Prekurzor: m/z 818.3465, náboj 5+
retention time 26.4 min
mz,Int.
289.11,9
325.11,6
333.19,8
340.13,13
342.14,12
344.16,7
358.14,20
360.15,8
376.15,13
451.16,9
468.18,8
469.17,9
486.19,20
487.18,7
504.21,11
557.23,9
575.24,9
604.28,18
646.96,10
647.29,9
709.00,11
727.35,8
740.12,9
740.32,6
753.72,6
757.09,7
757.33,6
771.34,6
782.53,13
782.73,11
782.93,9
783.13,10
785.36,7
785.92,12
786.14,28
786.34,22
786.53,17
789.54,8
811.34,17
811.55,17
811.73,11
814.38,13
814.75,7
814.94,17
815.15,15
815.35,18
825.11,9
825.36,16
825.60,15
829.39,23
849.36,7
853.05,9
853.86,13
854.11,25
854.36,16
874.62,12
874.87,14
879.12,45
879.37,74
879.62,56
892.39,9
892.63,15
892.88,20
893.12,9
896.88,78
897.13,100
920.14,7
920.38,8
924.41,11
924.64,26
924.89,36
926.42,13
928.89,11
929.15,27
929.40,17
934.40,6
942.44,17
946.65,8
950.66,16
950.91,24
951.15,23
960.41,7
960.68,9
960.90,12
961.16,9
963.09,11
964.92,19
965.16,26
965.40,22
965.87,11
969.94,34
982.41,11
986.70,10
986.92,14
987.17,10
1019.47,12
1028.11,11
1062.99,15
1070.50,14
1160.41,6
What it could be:
  GSSGSQATDSEGHSEDSDTQSVSGHGQAGHHQQSHQESAR, good, 90%
Modified residues: none
Error: +1.4 ppm
Intensity explained: 24%
Cleavages seen: 18 of 39
Source protein: Filaggrin (FLG, P20930)
Location: 741-780
Taxon: Homo sapiens
Observed mass: 4086.696 Da
Residues the ladder does not order: G1-S2, S3-G4, T8-H13, S14-D18, T19-Q20, G24-H25, G26-H30, H35-E37, S38-R40
What each peak is: 289.11 (b4), 333.19 (y3), 344.16 (int(QQS)), 358.14 (b5-H2O), 360.15 (int(SGSQ)), 376.15 (b5), 469.17 (int(HSED)), 486.19 (b6-H2O), 487.18 (b6-NH3), 504.21 (b6), 557.23 (b7-H2O), 575.24 (b7), 604.28 (y10^2), 646.96 (y18^3), 709.00 (y20^3), 727.35 (y6), 785.36 (y22^3), 789.54 (y38^5), 814.38 (y7), 814.75 (parent-H2O^5), 814.94 (parent-NH3^5), 829.39 (y15^2), 924.41 (y8-H2O), 926.42 (y17^2), 942.44 (y8), 963.09 (y27^3), 969.94 (y18^2), 1019.47 (y19^2), 1062.99 (y20^2), 1070.50 (y9)

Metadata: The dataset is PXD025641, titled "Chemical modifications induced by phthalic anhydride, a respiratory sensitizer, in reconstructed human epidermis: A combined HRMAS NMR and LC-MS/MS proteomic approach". Derived from Homo sapiens. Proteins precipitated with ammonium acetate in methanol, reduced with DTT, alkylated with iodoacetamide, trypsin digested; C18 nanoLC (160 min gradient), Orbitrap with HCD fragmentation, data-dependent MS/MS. Experimental condition: material: reconstructed human epidermis; treatment: phthalic anhydride (13C). Proteins were subjected to digestion with trypsin. The peptides were measured on Q Exactive HF.